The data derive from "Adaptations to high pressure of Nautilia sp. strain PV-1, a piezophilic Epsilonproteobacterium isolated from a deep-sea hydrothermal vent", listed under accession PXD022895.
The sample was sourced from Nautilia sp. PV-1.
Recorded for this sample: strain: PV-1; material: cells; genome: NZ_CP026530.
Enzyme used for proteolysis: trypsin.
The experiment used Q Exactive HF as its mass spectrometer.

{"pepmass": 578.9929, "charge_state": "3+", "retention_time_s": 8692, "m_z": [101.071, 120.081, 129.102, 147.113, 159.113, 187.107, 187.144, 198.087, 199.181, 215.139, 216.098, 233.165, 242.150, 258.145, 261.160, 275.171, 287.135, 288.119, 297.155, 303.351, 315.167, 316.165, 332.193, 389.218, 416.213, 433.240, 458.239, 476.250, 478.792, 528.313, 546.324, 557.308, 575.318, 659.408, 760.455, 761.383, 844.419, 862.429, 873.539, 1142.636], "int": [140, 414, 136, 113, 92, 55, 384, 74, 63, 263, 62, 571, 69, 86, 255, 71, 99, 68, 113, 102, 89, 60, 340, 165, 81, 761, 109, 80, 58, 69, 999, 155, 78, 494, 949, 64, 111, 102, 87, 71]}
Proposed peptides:
- FLQSVADTLTIITGQK: 99%
PTMs: none | Mass error: +0.3 ppm | Matched intensity: 96% | Bonds covered: 13 of 15 | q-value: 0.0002 | Protein match: Large ribosomal subunit protein uL5 (rplE, B9L6M1) | Protein positions: 49-64 | Neutral mass: 1733.957 Da
What each peak is: 101.071 (imm. Q), 120.081 (imm. F), 129.102 (y1-H2O), 147.113 (y1), 159.113 (internal-SV-CO), 187.107 (internal-SV), 187.144 (internal-TL-CO), 198.087 (internal-QS-H2O), 215.139 (internal-TL), 216.098 (internal-QS), 233.165 (a2), 242.150 (internal-LQ), 258.145 (y2-NH3), 261.160 (b2), 275.171 (y2), 287.135 (internal-TGQ), 288.119 (internal-ADT), 315.167 (y3-NH3), 332.193 (y3), 389.218 (b3), 416.213 (y4-NH3), 433.240 (y4), 458.239 (b4-H2O), 476.250 (b4), 478.792 (y9-H2O^2), 528.313 (y5-H2O), 546.324 (y5), 557.308 (b5-H2O), 575.318 (b5), 659.408 (y6), 760.455 (y7), 761.383 (b7), 844.419 (b8-H2O), 862.429 (b8), 873.539 (y8), 1142.636 (y11-H2O)